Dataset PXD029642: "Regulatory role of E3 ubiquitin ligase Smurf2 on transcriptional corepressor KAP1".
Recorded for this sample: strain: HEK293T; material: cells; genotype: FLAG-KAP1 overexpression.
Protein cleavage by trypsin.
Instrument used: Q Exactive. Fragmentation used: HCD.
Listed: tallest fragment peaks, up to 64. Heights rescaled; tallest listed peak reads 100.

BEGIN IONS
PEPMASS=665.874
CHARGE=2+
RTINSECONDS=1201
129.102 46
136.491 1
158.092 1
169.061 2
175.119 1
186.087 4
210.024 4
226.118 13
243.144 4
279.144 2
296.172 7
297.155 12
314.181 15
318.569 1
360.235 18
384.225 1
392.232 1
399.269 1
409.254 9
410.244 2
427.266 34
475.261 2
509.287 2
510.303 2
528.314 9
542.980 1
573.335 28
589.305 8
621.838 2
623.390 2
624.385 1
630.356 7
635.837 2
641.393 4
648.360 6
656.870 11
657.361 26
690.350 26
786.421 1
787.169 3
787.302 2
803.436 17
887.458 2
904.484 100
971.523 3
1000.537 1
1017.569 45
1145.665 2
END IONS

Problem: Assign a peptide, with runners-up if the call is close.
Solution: ANKITITNDKGR - 0.99

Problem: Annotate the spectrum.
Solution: 158.09: a2; 169.06: b2-17; 175.12: y1; 186.09: b2; 243.14: int NK; 296.17: b3-18; 297.16: b3-17; 314.18: b3; 360.24: y3; 399.27: a4; 409.25: b4-18; 410.24: b4-17; 427.27: b4; 475.26: y4; 509.29: y9^2; 510.30: b5-18; 528.31: b5; 573.34: y10^2; 589.31: y5; 621.84: y11-17^2; 623.39: b6-18; 630.36: y11^2; 641.39: b6; 656.87: precursor-18^2; 657.36: precursor-17^2; 690.35: y6; 803.44: y7; 887.46: y8-17; 904.48: y8; 971.52: b9; 1000.54: y9-17; 1017.57: y9; 1145.67: y10

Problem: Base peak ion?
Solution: The peak at m/z 904.484 comes from y8, that is, the last 8 residues (TITNDKGR), charge 1+.

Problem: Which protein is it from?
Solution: Heat shock 70 kDa protein 1A (HSPA1A, P0DMV8), residues 498 to 509; it is shared, with other genes numbering 1.